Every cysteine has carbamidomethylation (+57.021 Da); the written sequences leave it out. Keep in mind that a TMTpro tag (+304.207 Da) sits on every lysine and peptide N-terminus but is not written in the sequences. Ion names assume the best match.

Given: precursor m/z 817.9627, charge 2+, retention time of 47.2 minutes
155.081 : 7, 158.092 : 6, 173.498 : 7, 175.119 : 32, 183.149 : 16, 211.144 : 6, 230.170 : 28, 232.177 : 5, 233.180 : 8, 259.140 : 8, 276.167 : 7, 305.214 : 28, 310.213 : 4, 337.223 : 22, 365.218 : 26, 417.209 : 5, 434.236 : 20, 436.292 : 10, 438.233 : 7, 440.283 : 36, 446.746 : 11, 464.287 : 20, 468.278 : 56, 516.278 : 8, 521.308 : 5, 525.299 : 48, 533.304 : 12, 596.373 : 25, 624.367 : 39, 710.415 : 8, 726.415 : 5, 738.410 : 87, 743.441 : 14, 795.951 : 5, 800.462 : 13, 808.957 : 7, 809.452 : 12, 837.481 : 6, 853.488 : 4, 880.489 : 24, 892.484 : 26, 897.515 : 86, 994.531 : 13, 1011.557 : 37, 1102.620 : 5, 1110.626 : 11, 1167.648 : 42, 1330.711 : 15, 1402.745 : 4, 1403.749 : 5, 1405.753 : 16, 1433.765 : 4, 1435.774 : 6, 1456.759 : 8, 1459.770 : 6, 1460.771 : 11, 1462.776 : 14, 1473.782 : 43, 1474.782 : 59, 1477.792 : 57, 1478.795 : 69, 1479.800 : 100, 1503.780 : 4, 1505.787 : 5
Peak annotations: y1 +R = 175.119 | y2 +T = 276.167 | y4 +GT = 434.236 | y5 +V = 533.304 | y7 +PI = 743.441 | y8 +G = 800.462 | y9 +P = 897.515 | y10 +N = 1011.557 | y11 +V = 1110.626 | y12 +G = 1167.648 | b1 +Y = 468.278 | b2 +G = 525.299 | b3 +V = 624.367 | b4 +N = 738.410 | b6 +PG = 892.484 | b8 +PI = 1102.620 | y1-NH3 = 158.092 | y2-NH3 = 259.140 | y4-NH3 = 417.209 | y5-NH3 = 516.278 | y7-NH3 = 726.415 | y9-NH3 = 880.489 | y10-NH3 = 994.531 | a1 = 440.283 | a3 = 596.373 | a4 = 710.415 | parent-H2O++ = 808.957 | parent-NH3++ = 809.452 | PG internal = 155.081 | PI-CO internal = 183.149 | PI internal = 211.144 | PIV internal = 310.213 | PGPI internal = 365.218 | PGPIV internal = 464.287 | PGPIVG internal = 521.308 | tag ion = 305.214
Peptide: YGVNPGPIVGTTR 99%
Calculated monoisotopic mass: 1633.9112 Da | Precursor error: -0.2 ppm | Bond coverage: 10 of 12

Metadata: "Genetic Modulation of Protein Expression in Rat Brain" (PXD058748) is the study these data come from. Species sampled: Rattus norvegicus. Sample conditions: material: whole brain. The protease used was trypsin. Mass spectrometer Orbitrap Fusion, fragmentation HCD.